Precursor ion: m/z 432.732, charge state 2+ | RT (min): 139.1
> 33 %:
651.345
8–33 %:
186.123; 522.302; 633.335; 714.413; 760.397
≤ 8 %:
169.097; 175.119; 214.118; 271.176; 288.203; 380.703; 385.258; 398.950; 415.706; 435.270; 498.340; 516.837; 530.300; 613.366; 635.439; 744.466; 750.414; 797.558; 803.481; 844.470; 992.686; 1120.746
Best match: NVESFIR (prob. 0.99)
Modifications: none | Calculated monoisotopic mass: 863.4501 Da | Backbone bonds with an ion: 6 of 6 | Protein: Mitochondrial glycoprotein (LOC112289601, A9STW5) | Position in protein: 240-246 | Protein's organism: Physcomitrium patens | Order taken from the database: none
Fragment ions: 175.119 = y1, 186.123 = a2, 214.118 = b2, 271.176 = y2-NH3, 288.203 = y2, 435.270 = y3, 522.302 = y4, 633.335 = y5-H2O, 651.345 = y5, 750.414 = y6

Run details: The sample under study is from Physcomitrium patens. Protein cleavage by trypsin. The experiment used LTQ Orbitrap Velos as its mass spectrometer.